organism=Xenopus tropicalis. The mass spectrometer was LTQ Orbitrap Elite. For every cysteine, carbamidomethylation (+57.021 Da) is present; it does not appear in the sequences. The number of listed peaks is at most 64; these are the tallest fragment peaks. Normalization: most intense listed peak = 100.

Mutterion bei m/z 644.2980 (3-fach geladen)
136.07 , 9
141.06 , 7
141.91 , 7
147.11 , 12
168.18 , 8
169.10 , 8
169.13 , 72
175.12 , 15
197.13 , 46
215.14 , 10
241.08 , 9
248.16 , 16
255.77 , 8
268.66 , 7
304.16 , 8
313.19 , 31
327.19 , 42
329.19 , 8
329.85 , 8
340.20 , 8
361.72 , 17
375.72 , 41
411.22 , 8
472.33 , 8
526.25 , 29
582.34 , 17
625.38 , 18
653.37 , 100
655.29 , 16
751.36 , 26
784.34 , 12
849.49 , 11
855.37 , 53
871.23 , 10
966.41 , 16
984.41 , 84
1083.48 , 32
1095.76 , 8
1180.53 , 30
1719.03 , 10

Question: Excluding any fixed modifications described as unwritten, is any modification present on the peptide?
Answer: Yes, the peptide is modified: phosphorylation on S4.

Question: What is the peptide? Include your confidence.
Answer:
1. RKVS[Phospho]EAPVEAEEDYTK	almost certain

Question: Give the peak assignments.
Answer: 147.11: y1, 248.16: y2, 411.22: y3, 526.25: y4, 655.29: y5, 784.34: y6, 855.37: y7, 984.41: y8, 1083.48: y9, 1180.53: y10, 751.36: b6, 966.41: y8-H2O, 582.34: b5-H3PO4, 653.37: b6-H3PO4, 327.19: b6-H3PO4^2, 375.72: b7-H3PO4^2, 849.49: b8-H3PO4, 169.10: int(AP), 169.13: int(PV-CO), 197.13: int(PV), 136.07: imm(Y)

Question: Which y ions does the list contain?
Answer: y1, y2, y3, y4, y5, y6, y7, y8, y9 and y10.

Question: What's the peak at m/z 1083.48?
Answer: m/z: 1083.48 | Ion: y9 | Description: the last 9 residues (VEAEEDYTK), charge 1+

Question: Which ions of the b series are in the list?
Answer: b6.

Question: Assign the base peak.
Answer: The m/z 653.37 peak is b6-H3PO4, meaning the first 6 residues (RKVSEA), charge 1+ after loss of phosphoric acid.